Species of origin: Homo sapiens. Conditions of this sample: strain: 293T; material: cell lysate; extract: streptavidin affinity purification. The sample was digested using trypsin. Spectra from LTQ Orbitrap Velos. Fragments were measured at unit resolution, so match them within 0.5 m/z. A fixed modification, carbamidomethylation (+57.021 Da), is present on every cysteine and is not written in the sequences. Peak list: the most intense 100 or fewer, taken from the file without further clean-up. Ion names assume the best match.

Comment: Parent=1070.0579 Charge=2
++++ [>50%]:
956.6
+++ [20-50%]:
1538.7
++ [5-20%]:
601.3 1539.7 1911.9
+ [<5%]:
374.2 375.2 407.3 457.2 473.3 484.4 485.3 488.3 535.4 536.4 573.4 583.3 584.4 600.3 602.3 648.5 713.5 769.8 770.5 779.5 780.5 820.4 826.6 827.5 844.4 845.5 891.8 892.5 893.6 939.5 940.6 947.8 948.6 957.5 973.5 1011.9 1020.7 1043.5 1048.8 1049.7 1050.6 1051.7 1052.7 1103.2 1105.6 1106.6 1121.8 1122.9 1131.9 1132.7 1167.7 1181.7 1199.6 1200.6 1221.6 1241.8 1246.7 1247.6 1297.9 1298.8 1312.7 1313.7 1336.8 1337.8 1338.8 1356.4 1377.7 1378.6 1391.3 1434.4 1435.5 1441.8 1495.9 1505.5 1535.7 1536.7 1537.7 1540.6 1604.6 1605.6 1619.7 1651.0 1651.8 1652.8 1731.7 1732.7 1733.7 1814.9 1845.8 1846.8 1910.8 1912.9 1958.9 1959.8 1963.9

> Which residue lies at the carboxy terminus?
Arginine, symbol R.

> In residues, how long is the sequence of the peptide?
It has 17 residues.

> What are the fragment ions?
535.4 → y4
939.5 → y7
1199.6 → y9
1538.7 → y12
769.8 → y12^2
1651.8 → y13
826.6 → y13^2
1911.9 → y15
956.6 → y15^2
601.3 → b5
1200.6 → b10
1732.7 → b14
1958.9 → b16
536.4 → y4 M+1
602.3 → b5 M+1
1539.7 → y12 M+1
1652.8 → y13 M+1
1733.7 → b14 M+1
1912.9 → y15 M+1
1959.8 → b16 M+1

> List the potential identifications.
VQPYLPELMECMLQLLR[+6.0201] [0.99]

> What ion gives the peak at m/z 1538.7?
Identity of m/z 1538.7: y12 - the last 12 residues (PELMECMLQLLR), charge 1+.

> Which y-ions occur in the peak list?
y4, y7, y9, y12, y13 and y15.

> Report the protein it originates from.
Importin-4 (IPO4, Q8TEX9), residues 473 to 489.